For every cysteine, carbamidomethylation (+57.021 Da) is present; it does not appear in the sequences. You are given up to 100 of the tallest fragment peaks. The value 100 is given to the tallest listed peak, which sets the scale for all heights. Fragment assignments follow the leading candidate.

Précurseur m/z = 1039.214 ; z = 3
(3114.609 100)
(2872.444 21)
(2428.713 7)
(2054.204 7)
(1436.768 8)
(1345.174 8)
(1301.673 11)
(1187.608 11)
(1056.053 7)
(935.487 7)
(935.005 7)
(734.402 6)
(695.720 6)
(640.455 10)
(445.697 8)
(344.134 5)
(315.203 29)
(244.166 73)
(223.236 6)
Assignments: 244.166 (y2) | 315.203 (y3) | 935.005 (b16++) | 1056.053 (b18-H2O++) | 1436.768 (b25++) | 2872.444 (b25)
Rank 1: LREIFREAEENAPSIIFIDEIDSIAPK
Estimated confidence: toss-up

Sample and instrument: This one is from Nitrososphaera viennensis EN76. Experimental condition: strain: EN76; material: cells; treatment: copper limitation (TETA chelator); time: 13 days; extract: TRIzol protein extract. The protease used was trypsin. Instrument = Q Exactive Plus. Processing: isotope clusters collapsed and converted to charge 1; other peaks left as measured.